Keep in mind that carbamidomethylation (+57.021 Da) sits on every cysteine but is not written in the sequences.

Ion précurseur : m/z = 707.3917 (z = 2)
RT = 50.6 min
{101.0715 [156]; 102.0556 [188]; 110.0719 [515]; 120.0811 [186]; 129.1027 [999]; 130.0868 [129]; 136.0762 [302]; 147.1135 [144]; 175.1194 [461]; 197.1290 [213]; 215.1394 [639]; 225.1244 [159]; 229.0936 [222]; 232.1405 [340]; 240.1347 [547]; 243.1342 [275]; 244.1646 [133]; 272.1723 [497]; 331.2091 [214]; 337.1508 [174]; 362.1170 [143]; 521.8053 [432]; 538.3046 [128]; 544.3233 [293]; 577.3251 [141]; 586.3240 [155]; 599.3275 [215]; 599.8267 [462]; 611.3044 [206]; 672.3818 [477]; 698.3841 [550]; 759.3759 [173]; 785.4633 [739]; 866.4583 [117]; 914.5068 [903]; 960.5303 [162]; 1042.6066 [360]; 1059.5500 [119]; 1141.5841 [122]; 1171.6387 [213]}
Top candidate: ELEKELQNVVGR
How sure: very strong, 99%
Modifications: none
Elemental formula: C60H104N18O21
Explained intensity: 55%
Bond coverage: 9 of 11
Organism: Homo sapiens
Residues the ladder does not order: E1-L2, N8-V9
Assignments: [(175.1194, "y1 +R"), (232.1405, "y2 +G"), (331.2091, "y3 +V"), (544.3233, "y5 +NV"), (672.3818, "y6 +Q"), (785.4633, "y7 +L"), (914.5068, "y8 +E"), (1042.6066, "y9 +K"), (521.8053, "y9 2+"), (1171.6387, "y10 +E"), (586.3240, "y10 2+"), (243.1342, "b2 +EL"), (577.3251, "y10-H2O 2+"), (225.1244, "b2-H2O"), (611.3044, "b5-H2O"), (102.0556, "a1"), (215.1394, "a2"), (698.3841, "precursor-H2O 2+"), (101.0715, "immonium Q")]

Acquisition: The sample under study is from Homo sapiens. Experimental condition: material: kidney tissue; method: LC-MS/MS, Q Exactive HF. The proteins were cleaved with trypsin. Fragmentation technique: HCD.